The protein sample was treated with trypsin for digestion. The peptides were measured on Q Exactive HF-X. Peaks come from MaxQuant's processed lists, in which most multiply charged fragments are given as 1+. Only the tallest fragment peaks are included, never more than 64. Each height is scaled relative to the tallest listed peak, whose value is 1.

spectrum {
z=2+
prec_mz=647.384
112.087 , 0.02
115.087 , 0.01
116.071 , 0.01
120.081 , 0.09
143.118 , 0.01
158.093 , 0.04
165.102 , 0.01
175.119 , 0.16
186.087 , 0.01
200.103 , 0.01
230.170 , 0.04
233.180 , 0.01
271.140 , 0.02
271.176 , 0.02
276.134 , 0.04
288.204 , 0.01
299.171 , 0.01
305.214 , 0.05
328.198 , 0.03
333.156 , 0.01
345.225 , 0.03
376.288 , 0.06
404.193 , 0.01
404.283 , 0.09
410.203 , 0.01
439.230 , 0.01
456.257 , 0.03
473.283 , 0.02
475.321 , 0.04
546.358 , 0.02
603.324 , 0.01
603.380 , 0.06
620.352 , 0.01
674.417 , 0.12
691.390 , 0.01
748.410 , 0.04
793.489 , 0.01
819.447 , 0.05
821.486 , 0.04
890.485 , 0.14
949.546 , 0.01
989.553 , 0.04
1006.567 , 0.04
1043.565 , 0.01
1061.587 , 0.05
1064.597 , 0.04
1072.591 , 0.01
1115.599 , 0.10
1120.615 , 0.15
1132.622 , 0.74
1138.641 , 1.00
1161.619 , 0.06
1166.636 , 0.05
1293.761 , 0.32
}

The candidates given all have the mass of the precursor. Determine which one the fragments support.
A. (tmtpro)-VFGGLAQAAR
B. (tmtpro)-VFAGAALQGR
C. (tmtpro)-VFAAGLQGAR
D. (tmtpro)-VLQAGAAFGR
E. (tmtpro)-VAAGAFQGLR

Candidate E, (tmtpro)-VAAGAFQGLR. Totals of matched b and y ions: 3 for A, 5 for B, 3 for C, 3 for D and 17 for E.

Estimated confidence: almost certain, 99%
Annotation: R-NH3 immonium = 112.087, F immonium = 120.081, y1-NH3 = 158.093, y1 = 175.119, AAG internal = 200.103, AAGA internal = 271.140, y2-NH3 = 271.176, GAF internal = 276.134, y2 = 288.204, QGL internal = 299.171, cleaved tag = 305.214, y3-NH3 = 328.198, FQG internal = 333.156, y3 = 345.225, a1 = 376.288, GAFQ internal = 404.193, b1 = 404.283, y4-NH3 = 456.257, y4 = 473.283, b2 = 475.321, b3 = 546.358, y5-NH3 = 603.324, b4 = 603.380, y5 = 620.352, b5 = 674.417, y6 = 691.390, y7 = 748.410, a6 = 793.489, y8 = 819.447, b6 = 821.486, y9 = 890.485, b7 = 949.546, b8 = 1006.567, precursor = 1293.761